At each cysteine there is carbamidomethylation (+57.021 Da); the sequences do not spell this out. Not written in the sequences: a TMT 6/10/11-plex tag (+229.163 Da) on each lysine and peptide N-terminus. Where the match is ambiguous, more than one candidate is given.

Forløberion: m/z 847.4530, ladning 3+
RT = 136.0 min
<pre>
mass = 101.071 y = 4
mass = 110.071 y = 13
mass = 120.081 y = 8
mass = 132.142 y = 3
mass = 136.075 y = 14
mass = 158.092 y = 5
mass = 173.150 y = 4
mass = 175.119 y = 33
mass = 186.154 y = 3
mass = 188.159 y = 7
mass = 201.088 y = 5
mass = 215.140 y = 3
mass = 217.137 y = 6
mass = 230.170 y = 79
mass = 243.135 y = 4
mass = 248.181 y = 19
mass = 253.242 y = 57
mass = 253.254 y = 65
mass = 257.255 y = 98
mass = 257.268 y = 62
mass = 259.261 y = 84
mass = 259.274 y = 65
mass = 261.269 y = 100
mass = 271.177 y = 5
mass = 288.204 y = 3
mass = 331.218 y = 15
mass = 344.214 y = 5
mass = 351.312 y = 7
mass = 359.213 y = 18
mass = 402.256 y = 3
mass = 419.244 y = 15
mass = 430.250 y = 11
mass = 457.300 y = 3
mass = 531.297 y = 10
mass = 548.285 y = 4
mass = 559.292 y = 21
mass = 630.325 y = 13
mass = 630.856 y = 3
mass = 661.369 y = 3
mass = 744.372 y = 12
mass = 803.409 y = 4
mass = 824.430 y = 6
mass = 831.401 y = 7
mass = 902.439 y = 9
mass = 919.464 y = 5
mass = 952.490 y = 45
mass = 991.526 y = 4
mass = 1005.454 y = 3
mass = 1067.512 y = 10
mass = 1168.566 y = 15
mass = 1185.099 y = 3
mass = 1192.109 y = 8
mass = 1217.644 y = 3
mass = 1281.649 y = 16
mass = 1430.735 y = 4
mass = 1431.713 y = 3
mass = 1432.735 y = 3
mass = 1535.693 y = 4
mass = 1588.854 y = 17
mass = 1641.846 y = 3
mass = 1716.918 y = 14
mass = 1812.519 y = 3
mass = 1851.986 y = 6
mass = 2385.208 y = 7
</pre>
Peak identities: 230.170: cleaved tag, 952.490: y7, 175.119: y1, 559.292: b3, 359.213: b1, 1588.854: b11, 1281.649: y10, 419.244: y3, 331.218: a1, 1168.566: y9, 1716.918: b12, 136.075: immonium Y, 630.325: b4, 744.372: b5, 430.250: b2, 531.297: a3, 1067.512: y8, 902.439: b7, 831.401: b6, 824.430: y6, 158.092: y1-NH3, 271.177: y2-NH3, 548.285: y4, 803.409: a6, 991.526: y15++, 101.071: immonium Q, 288.204: y2, 402.256: a2, 661.369: y5
Possible peptides:
- EAEANSAKLTDQYLEMLR | very strong
Modified residues: only the fixed ones
Formula: C104[13C]8H184N26[15N]2O36S
Monoisotopic mass: 2539.3358 Da
Explained intensity: 38%
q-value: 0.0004
Protein match: Band 7 domain-containing protein (MGAL_10B043190, A0A8B6GGD0)
Residues: 268-285
Precursor neutral mass: 2539.337 Da

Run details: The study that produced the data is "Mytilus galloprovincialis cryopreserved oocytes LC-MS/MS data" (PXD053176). organism=Mytilus galloprovincialis. The sample: material: oocytes; multiplexed conditions: seawater control, DMSO 1.5 M, ethylene glycol 1.5 M, each cryoprotectant with flash freezing or monitored slow freezing; fraction: 8. The digesting enzyme was trypsin. Recorded on LTQ Orbitrap Elite.